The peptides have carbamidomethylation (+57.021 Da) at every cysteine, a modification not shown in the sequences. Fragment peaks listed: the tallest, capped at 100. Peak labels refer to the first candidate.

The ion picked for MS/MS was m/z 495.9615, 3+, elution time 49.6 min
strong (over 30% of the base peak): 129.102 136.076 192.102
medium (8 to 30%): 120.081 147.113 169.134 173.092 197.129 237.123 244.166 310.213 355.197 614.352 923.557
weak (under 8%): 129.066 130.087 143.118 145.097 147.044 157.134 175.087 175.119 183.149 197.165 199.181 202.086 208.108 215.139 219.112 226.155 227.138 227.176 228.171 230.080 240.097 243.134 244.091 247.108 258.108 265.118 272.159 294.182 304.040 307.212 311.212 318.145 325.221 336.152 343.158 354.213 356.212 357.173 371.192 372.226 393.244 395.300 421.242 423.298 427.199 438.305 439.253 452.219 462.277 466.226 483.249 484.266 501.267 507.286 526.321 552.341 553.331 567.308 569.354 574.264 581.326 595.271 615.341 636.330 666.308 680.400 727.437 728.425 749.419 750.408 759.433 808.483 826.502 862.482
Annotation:
m/z 147.113: y1 +K
m/z 244.166: y2 +P
m/z 372.226: y3 +Q
m/z 501.267: y4 +E
m/z 614.352: y5 +L
m/z 727.437: y6 +I
m/z 826.502: y7 +V
m/z 923.557: y8 +P
m/z 462.277: y8(2+)
m/z 265.118: b2 +YT
m/z 336.152: b3 +A
m/z 759.433: b7
m/z 129.102: y1-H2O
m/z 130.087: y1-NH3
m/z 226.155: y2-H2O
m/z 227.138: y2-NH3
m/z 354.213: y3-H2O
m/z 355.197: y3-NH3
m/z 247.108: b2-H2O
m/z 318.145: b3-H2O
m/z 237.123: a2
m/z 272.159: int TAV
m/z 310.213: int PVI
m/z 325.221: int VKP
m/z 371.192: int LEQ
m/z 423.298: int PVIL
m/z 438.305: int KPVI
m/z 552.341: int PVILE
m/z 680.400: int PVILEQ
m/z 136.076: Imm-Y
Putative IDs:
* YTAVKPVILEQPK: confident, 99%
Theoretical neutral mass: 1484.8603 Da | Error: +1.6 ppm | Intensity explained: 63% | Bond coverage: 10 of 12 | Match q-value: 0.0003 | Protein match: Conserved domain protein (TDE_2566, Q73JZ9) | Residues: 416-428 | Taxon: Treponema denticola | Order taken from the database: Y1-T2, V4-K5

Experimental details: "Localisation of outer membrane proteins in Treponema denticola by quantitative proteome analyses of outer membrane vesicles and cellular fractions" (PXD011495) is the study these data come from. The biological material was derived from Treponema denticola ATCC 35405. Recorded for this sample: strain: ATCC 35405. Protein digestion was performed with trypsin. Recorded with HCD fragmentation (instrument: Q Exactive).